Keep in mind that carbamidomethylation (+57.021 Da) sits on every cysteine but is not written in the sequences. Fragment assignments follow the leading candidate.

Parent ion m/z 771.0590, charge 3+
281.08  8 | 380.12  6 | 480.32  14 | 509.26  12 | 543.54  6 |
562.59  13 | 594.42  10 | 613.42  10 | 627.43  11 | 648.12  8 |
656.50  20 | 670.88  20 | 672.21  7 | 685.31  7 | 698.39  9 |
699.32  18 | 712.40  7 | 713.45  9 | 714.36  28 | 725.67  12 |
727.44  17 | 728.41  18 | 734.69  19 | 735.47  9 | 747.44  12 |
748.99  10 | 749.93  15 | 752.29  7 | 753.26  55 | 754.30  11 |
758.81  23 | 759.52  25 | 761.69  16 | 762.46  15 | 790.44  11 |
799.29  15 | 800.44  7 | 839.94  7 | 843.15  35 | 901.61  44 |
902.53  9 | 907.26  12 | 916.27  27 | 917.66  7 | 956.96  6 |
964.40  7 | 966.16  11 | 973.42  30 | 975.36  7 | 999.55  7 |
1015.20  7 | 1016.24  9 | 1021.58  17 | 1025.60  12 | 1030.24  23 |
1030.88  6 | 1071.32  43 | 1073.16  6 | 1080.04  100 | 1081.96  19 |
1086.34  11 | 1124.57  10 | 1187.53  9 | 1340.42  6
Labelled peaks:
- 480.32: y4
- 627.43: y5
- 714.36: y6
- 1086.34: y9
- 1187.53: y10
- 594.42: y10(2+)
- 728.41: y19(3+)
- 752.29: y20(3+)
- 648.12: b7
- 747.44: b8
- 1025.60: b10
- 1124.57: b11
- 613.42: b12(2+)
- 1340.42: b13
- 670.88: b13(2+)
- 734.69: b14(2+)
- 799.29: b15(2+)
- 843.15: b16(2+)
- 916.27: b17(2+)
- 973.42: b18(2+)
- 1030.88: b19(2+)
- 1080.04: b20(2+)
- 790.44: b15-18(2+)
- 964.40: b18-18(2+)
- 1021.58: b19-18(2+)
- 1071.32: b20-18(2+)
Candidate: GAHGIIVVYDVTDQESFNNVK[+6.0201]
Confidence: confident, 99%
Not ruled out: none
Mods: a heavy SILAC label on K21; Precursor error: -1.5 ppm; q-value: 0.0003; Observed mass: 2310.155 Da; Residues whose order the peaks leave open: H3-V7, Y9-D10

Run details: Sampled organism(s): Mus musculus. Sample details: strain: TtT/GF; material: cultured cells; silac mix: vehicle (light) and TGFβ (heavy); fraction: fraction 5. Digested with trypsin. Acquisition instrument: LTQ Orbitrap. Fragments were measured at unit resolution, so match them within 0.5 m/z.